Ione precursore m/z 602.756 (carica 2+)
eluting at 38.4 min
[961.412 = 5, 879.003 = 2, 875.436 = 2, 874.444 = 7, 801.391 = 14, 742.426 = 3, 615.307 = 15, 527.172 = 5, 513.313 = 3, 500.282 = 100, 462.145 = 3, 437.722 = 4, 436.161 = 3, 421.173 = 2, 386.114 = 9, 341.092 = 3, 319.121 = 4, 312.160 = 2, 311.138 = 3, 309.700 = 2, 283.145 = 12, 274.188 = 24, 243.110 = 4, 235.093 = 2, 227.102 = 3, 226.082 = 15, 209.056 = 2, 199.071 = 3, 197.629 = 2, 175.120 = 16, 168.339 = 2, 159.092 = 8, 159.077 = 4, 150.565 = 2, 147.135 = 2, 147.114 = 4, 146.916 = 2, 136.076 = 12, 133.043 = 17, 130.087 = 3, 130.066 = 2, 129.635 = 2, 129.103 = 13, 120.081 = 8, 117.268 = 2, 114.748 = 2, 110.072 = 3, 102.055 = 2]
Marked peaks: y4 500.282, y2 274.188, C(cam) immonium 133.043, y1 175.120, b2-H2O 226.082, y5 615.307, y6 801.391, b3-H2O 386.114, W immonium 159.092, y7 961.412, internal-C[Carbamidomethyl]WD 462.145, internal-PE 227.102, a1 102.055
Interpretation: ENC[Carbamidomethyl]WDPEVR
Confidence: 99%
Lower-ranked matches: n/a
Elemental formula: C50H73N15O18S | Calculated mass: 1203.4979 Da | Cleavages seen: 6 of 8 | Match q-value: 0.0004 | Protein: 2-amino-3-carboxymuconate-6-semialdehyde decarboxylase (ACMSD, Q8TDX5) | Measured neutral mass: 1203.497 Da | Order not shown by the fragments: E1-N2, P6-E7

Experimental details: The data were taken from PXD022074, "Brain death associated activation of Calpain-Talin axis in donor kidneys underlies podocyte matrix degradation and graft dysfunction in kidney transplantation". Species sampled: Homo sapiens. Enzyme used for proteolysis: trypsin. Spectra were acquired on Q Exactive HF.